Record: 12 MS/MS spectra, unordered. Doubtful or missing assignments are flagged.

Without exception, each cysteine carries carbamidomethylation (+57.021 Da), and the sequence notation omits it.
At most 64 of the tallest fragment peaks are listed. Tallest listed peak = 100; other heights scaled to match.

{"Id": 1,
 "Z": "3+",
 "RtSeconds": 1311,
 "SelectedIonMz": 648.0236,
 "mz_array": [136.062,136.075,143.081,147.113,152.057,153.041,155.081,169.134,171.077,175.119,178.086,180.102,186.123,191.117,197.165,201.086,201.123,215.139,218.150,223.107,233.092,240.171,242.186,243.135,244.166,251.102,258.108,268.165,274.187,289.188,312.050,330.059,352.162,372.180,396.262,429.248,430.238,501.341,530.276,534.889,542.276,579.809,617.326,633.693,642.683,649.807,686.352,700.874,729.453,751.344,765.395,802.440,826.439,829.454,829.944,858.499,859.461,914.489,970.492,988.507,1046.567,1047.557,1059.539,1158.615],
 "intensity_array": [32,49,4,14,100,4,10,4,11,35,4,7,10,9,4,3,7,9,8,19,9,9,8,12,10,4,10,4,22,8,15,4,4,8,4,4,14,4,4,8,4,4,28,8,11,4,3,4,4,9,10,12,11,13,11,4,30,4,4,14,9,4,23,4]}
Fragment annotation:
175.119 → y1
617.326 → y5
802.440 → y7
859.461 → y8
430.238 → y8++
988.507 → y9
1059.539 → y10
530.276 → y10++
1158.615 → y11
579.809 → y11++
700.874 → y13++
765.395 → y14++
970.492 → y9-H2O
268.165 → b2-NH3
396.262 → b3-NH3
258.108 → internal-AEG
372.180 → internal-ELE
Putative peptide: [+43.0058]-KLKELEVAEGGKAELER
Reliability: 99%
Measured neutral mass: 1941.049 Da
Order taken from the database: K1-K3, L5-E6, G11-K12, A13-E16

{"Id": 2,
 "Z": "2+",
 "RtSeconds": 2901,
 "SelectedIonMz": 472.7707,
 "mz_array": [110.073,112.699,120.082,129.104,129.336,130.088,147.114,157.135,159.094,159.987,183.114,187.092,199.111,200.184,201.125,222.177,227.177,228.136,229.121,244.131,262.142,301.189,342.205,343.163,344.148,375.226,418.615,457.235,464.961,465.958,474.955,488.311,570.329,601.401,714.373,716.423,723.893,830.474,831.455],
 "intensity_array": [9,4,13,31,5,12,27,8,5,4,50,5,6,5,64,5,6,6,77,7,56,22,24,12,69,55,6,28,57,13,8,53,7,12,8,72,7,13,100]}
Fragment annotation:
147.114 → y1
262.142 → y2
375.226 → y3
488.311 → y4
601.401 → y5
716.423 → y6
831.455 → y7
229.121 → b2
344.148 → b3
457.235 → b4
129.104 → y1-H2O
130.088 → y1-NH3
244.131 → y2-H2O
201.125 → a2
227.177 → internal-IL
342.205 → internal-N[+0.9840]IL
Putative peptide: LDN[+0.9840]ILLDK
Reliability: 99%
Measured neutral mass: 943.527 Da
Order taken from the database: none

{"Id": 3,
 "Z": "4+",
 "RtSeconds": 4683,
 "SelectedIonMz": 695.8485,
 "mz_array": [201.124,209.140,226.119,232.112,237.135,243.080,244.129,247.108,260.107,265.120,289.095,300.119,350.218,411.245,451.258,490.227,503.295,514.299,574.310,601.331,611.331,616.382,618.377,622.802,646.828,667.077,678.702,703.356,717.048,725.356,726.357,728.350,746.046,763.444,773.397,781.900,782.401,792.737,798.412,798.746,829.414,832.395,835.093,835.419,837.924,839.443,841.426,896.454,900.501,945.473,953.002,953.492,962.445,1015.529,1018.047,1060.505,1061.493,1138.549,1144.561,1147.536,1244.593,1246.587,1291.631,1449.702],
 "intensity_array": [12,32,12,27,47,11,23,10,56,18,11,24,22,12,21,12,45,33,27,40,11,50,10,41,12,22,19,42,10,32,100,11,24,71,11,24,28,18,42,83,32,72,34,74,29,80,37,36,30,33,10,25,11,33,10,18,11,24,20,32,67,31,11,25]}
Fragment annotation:
503.295 → y4
616.382 → y5
763.444 → y6
900.501 → y7
1015.529 → y8
1144.561 → y9
1291.631 → y10
1449.702 → y12
725.356 → y12++
781.900 → y13++
896.454 → y15++
953.002 → y16++
798.412 → y21+++
260.107 → b2
773.397 → y13-NH3++
232.112 → a2
782.401 → y13++ 13C
798.746 → y21+++ 13C
Putative peptide: VCQGTSN[+0.9840]KLTQLGTFEDHFLSLQR
Reliability: 50%
Other contenders: VCQ[+0.9840]GTSNKLTQLGTFEDHFLSLQR - 40%
The peaks do not settle the modification site.
Measured neutral mass: 2779.365 Da

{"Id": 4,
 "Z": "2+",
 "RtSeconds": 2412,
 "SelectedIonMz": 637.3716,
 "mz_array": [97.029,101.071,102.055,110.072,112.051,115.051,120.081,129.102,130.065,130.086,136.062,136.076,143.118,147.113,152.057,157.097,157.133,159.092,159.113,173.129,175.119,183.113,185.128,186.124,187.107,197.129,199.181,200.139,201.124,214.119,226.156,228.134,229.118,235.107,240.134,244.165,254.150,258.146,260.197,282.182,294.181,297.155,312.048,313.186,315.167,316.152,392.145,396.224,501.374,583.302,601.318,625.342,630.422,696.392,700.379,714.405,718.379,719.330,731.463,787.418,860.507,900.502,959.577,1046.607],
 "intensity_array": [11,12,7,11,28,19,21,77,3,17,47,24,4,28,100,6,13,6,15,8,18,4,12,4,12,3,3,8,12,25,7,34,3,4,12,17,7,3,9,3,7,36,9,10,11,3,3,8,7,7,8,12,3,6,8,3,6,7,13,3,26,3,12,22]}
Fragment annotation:
147.113 → y1
260.197 → y2
501.374 → y4
630.422 → y5
731.463 → y6
860.507 → y7
959.577 → y8
1046.607 → y9
115.051 → b1
228.134 → b2
315.167 → b3
129.102 → y1-H2O
130.086 → y1-NH3
297.155 → b3-H2O
396.224 → b4-H2O
200.139 → a2
316.152 → internal-SVE
102.055 → immonium E
Putative peptide: [+43.0058]-ALSVETEKLLK
Reliability: 99%
Measured neutral mass: 1272.729 Da
Order taken from the database: K8-L9

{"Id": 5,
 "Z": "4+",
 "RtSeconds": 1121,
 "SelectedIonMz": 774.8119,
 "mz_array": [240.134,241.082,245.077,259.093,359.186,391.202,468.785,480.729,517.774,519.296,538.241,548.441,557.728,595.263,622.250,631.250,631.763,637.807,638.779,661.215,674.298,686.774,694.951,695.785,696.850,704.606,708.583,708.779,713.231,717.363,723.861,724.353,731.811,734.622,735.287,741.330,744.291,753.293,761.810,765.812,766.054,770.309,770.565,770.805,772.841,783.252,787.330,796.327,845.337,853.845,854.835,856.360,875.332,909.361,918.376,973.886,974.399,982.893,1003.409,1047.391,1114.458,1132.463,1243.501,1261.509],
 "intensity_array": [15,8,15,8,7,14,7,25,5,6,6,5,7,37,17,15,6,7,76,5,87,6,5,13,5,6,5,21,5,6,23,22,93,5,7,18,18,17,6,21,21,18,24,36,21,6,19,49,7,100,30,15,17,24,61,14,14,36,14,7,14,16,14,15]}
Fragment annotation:
717.363 → y5
359.186 → y5++
480.729 → y7++
538.241 → y8++
595.263 → y10++
638.779 → y11++
674.298 → y12++
731.811 → y13++
796.327 → y14++
853.845 → y15++
918.376 → y16++
982.893 → y17++
1132.463 → b9
1261.509 → b10
631.250 → b10++
695.785 → b11++
753.293 → b12++
875.332 → b14++
787.330 → y14-H2O++
845.337 → y15-NH3++
909.361 → y16-H2O++
240.134 → b2-H2O
856.360 → b7-H2O
1114.458 → b9-H2O
557.728 → b9-H2O++
1243.501 → b10-H2O
622.250 → b10-H2O++
686.774 → b11-H2O++
744.291 → b12-H2O++
770.309 → parent-H2O++++
241.082 → internal-EE-H2O
245.077 → internal-ED
259.093 → internal-EE
770.565 → parent-H2O++++ 13C
Putative peptide: EKEKEDDEEEEDEDASGGDQDQEERR
Reliability: 90%
Measured neutral mass: 3095.218 Da
Order taken from the database: E1-E9, Q20-D21, Q22-R26

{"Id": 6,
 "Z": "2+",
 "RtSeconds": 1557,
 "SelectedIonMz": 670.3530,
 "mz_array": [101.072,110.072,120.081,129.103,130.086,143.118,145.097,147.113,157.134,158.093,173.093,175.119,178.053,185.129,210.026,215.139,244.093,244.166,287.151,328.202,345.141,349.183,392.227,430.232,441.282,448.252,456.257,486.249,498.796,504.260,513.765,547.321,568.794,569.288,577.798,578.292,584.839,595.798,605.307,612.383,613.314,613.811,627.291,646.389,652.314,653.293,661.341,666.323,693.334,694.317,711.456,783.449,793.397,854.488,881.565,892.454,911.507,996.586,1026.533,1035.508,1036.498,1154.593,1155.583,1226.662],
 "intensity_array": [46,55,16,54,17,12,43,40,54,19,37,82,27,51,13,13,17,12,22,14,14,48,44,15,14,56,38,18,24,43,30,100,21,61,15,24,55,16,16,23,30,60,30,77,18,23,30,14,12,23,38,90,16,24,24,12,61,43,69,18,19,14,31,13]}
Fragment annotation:
175.119 → y1
349.183 → y3
448.252 → y4
547.321 → y5
646.389 → y6
783.449 → y7
392.227 → y7++
854.488 → y8
911.507 → y9
456.257 → y9++
1026.533 → y10
513.765 → y10++
1155.583 → y11
578.292 → y11++
613.811 → y12++
185.129 → b2
694.317 → b7
892.454 → b9
158.093 → y1-NH3
569.288 → y11-H2O++
157.134 → a2
666.323 → a7
244.093 → internal-DGA
110.072 → immonium H
Putative peptide: LAQ[+0.9840]DGAHVVVSSR
Reliability: 99%
Measured neutral mass: 1338.691 Da
Order taken from the database: none

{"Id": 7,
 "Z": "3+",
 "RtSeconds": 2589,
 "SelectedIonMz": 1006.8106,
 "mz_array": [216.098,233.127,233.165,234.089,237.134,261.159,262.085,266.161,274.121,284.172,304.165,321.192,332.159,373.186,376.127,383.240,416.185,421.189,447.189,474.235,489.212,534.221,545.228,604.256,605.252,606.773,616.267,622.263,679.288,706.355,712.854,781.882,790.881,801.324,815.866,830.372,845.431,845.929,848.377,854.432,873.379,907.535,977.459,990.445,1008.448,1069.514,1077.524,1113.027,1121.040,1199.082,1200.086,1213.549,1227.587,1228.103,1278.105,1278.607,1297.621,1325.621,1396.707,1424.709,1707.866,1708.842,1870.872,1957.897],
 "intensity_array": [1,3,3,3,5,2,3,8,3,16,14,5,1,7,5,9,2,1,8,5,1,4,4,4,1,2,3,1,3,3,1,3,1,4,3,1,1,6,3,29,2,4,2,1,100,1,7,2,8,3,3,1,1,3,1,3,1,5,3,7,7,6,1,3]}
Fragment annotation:
284.172 → y2
383.240 → y3
907.535 → y9
1707.866 → y16
854.432 → y16++
1077.524 → y20++
1121.040 → y21++
1199.082 → y23++
1227.587 → y24++
1278.105 → y25++
304.165 → b2
622.263 → b5
679.288 → b6
266.161 → y2-H2O
845.431 → y16-H2O++
604.256 → b5-H2O
216.098 → internal-TGG
332.159 → internal-PYA
376.127 → internal-NTC
447.189 → internal-PYAD
1278.607 → y25++ 13C
Putative peptide: [+43.0058]-FLCTGGVSPYADPNTCRGDSGGPLIVHK
Reliability: 90%
Measured neutral mass: 3017.410 Da
Order taken from the database: F1-L2, P9-D12, P13-D19, S20-I25, H27-K28

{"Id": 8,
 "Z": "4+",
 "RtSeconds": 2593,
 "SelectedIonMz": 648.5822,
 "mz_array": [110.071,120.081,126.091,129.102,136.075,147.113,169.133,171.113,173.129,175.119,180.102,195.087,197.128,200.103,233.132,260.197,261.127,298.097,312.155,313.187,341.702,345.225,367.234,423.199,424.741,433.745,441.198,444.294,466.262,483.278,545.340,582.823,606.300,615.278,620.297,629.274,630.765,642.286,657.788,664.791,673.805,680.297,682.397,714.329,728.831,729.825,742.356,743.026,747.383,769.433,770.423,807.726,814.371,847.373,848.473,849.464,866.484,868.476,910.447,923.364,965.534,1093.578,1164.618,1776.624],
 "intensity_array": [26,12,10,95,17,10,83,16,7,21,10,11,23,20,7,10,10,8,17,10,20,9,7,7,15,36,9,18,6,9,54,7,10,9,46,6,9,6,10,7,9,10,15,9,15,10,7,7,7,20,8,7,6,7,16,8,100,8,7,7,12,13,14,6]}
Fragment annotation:
175.119 → y1
345.225 → y3
444.294 → y4
545.340 → y5
682.397 → y6
341.702 → y6++
769.433 → y7
866.484 → y8
433.745 → y8++
965.534 → y9
483.278 → y9++
582.823 → y11++
742.356 → y19+++
807.726 → y21+++
171.113 → b1
367.234 → b3
657.788 → b10++
714.329 → b11++
848.473 → y8-H2O
849.464 → y8-NH3
424.741 → y8-H2O++
169.133 → internal-PV-CO
197.128 → internal-PV
200.103 → internal-AQ
298.097 → internal-CH
312.155 → internal-PVD
313.187 → internal-LAQ
423.199 → internal-PSHT
441.198 → internal-PVDE
110.071 → immonium H
136.075 → immonium Y
Putative peptide: [+42.0106]-KPVDEYKDCHLAQVPSHTVVAR
Reliability: 99%
Measured neutral mass: 2590.300 Da
Order taken from the database: P2-V3, D4-H10, A12-Q13, V20-A21

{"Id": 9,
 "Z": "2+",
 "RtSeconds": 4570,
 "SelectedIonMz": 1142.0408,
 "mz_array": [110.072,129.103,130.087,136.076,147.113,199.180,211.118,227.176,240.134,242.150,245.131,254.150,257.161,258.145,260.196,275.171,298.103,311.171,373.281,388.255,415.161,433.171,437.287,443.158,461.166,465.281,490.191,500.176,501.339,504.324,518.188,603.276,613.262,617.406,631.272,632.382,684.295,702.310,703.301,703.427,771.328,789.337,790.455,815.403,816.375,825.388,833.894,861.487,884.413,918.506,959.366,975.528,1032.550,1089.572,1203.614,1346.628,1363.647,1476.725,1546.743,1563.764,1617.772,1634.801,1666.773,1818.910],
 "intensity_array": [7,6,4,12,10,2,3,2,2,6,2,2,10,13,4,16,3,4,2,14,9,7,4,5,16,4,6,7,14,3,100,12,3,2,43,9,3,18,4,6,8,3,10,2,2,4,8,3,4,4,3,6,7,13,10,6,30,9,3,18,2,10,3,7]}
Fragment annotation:
147.113 → y1
275.171 → y2
388.255 → y3
501.339 → y4
632.382 → y5
790.455 → y7
861.487 → y8
918.506 → y9
975.528 → y10
1032.550 → y11
1089.572 → y12
1203.614 → y13
1363.647 → y14
1476.725 → y15
1563.764 → y16
1634.801 → y17
129.103 → y1-H2O
130.087 → y1-NH3
257.161 → y2-H2O
258.145 → y2-NH3
1346.628 → y14-NH3
1546.743 → y16-NH3
1617.772 → y17-NH3
298.103 → b3-H2O
461.166 → b4-H2O
518.188 → b5-H2O
631.272 → b6-H2O
702.310 → b7-H2O
789.337 → b8-H2O
199.180 → internal-LI-CO
227.176 → internal-LI
242.150 → internal-IQ
245.131 → internal-ML
136.076 → immonium Y
Putative peptide: Q[+0.9840]GEYGLASICNGGGGASAMLIQK
Reliability: 99%
Measured neutral mass: 2282.067 Da
Order taken from the database: Q1-L6, S17-A18

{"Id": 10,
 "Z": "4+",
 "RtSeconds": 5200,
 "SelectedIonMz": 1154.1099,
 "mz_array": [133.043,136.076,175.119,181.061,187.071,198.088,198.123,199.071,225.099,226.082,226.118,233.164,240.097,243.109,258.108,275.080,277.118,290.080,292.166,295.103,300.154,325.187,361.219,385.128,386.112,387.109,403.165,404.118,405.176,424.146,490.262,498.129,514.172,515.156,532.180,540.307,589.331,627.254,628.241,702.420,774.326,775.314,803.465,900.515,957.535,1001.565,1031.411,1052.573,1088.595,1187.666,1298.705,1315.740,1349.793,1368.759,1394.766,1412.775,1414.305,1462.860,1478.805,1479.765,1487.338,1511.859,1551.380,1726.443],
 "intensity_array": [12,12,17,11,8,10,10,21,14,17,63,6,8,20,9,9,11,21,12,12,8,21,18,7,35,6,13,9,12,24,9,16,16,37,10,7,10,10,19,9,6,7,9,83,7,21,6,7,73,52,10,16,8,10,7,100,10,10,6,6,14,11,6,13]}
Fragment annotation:
175.119 → y1
361.219 → y3
490.262 → y4
589.331 → y5
702.420 → y6
803.465 → y7
900.515 → y8
1001.565 → y9
1088.595 → y10
1187.666 → y11
1315.740 → y12
1412.775 → y13
1511.859 → y14
1349.793 → y24++
1487.338 → y26++
1551.380 → y27++
243.109 → b2
532.180 → b4
1298.705 → y12-NH3
1394.766 → y13-H2O
225.099 → b2-H2O
226.082 → b2-NH3
385.128 → b3-H2O
386.112 → b3-NH3
514.172 → b4-H2O
515.156 → b4-NH3
627.254 → b5-H2O
628.241 → b5-NH3
774.326 → b6-H2O
775.314 → b6-NH3
1031.411 → b8-H2O
187.071 → internal-GE
198.123 → internal-PQ-CO
226.118 → internal-PQ
240.097 → internal-EQ-H2O
258.108 → internal-EQ
275.080 → internal-NC
277.118 → internal-FE
290.080 → internal-CE
292.166 → internal-YK
300.154 → internal-LGE
325.187 → internal-VPQ
403.165 → internal-CEL
405.176 → internal-FEQ
540.307 → internal-PTLVE
133.043 → immonium C(cam)
136.076 → immonium Y
Putative peptide: QNCELFEQLGEYKFQNALLVRYTKKVPQVSTPTLVEVSR with an M+1 precursor
Reliability: 55%
Other contenders: QNCELFEQLGEYKFQ[+0.9840]NALLVRYTKKVPQVSTPTLVEVSR - 20%; QNCELFEQLGEYKFQN[+0.9840]ALLVRYTKKVPQVSTPTLVEVSR - 10%; another sequence or form - 15%
Measured neutral mass: 4612.410 Da (M+1 peak)

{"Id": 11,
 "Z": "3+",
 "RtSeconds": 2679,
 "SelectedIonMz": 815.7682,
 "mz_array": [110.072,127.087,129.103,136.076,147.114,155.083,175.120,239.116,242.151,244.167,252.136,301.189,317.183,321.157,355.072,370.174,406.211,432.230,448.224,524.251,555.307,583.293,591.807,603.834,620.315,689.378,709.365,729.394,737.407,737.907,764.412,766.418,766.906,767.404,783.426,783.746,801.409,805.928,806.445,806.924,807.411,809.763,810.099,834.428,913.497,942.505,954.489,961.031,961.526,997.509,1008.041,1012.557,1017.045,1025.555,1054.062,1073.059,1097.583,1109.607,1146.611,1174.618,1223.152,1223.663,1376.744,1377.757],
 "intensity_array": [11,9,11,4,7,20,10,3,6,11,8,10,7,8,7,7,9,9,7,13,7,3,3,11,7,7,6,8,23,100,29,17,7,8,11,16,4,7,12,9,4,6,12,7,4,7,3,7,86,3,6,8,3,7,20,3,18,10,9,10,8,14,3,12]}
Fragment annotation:
147.114 → y1
244.167 → y2
301.189 → y3
432.230 → y4
1012.557 → y10
1109.607 → y11
555.307 → y11++
603.834 → y12++
729.394 → y15++
961.526 → y20++
1025.555 → y21++
1054.062 → y22++
1097.583 → y23++
764.412 → y24+++
1174.618 → y25++
155.083 → b2
252.136 → b3
524.251 → b6
834.428 → b9
591.807 → b13++
620.315 → b14++
1073.059 → b23++
129.103 → y1-H2O
1017.045 → y21-NH3++
321.157 → b4-H2O
583.293 → b13-NH3++
127.087 → a2
809.763 → parent-H2O+++
810.099 → parent-NH3+++
1223.152 → parent++
370.174 → internal-PSGQ
406.211 → internal-PGPPG
1223.663 → parent++ 13C
Putative peptide: PGPSGQPGRPGPPGPPPAGQ[+0.9840]LIMGPK
Reliability: 99%
Measured neutral mass: 2444.283 Da
Order taken from the database: P7-R9, P10-G11, P17-I22

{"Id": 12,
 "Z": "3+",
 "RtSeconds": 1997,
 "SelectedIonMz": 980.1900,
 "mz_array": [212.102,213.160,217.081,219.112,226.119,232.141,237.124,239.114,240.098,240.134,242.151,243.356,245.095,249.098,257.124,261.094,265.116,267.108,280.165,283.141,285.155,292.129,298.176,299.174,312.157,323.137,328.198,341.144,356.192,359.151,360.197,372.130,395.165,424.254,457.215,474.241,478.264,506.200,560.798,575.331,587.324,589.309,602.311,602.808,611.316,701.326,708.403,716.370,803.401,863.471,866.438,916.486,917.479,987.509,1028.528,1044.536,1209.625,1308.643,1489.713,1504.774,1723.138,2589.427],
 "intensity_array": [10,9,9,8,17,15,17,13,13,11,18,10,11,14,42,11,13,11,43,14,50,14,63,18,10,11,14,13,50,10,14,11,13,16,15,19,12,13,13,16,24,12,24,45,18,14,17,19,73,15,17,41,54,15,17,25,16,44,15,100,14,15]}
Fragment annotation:
232.141 → y2
360.197 → y3
474.241 → y4
587.324 → y5
716.370 → y6
803.401 → y7
916.486 → y8
1044.536 → y9
1308.643 → y11
1504.774 → y13
285.155 → b3
356.192 → b4
863.471 → b8
560.798 → b10++
611.316 → b11++
457.215 → y4-NH3
708.403 → b7-H2O
602.311 → b11-H2O++
602.808 → b11-NH3++
328.198 → a4
213.160 → internal-IV
217.081 → internal-SE
237.124 → internal-TY-CO
239.114 → internal-EH-CO
242.151 → internal-QL
249.098 → internal-EH-H2O
257.124 → internal-ANA
265.116 → internal-TY
267.108 → internal-EH
280.165 → internal-PVT-H2O
292.129 → internal-YQ
298.176 → internal-PVT
395.165 → internal-EHQ
Putative peptide: VANALKEHQETIVPVTYQLSELNQGR with an M+1 precursor
Reliability: 90%
Measured neutral mass: 2937.548 Da (M+1 peak)
Order taken from the database: V1-N3, L5-H8, Q9-E10, I12-V13, P14-V15, T16-Y17, G25-R26

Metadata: The sample was taken from Homo sapiens. Digest: trypsin. The fragments were produced by HCD.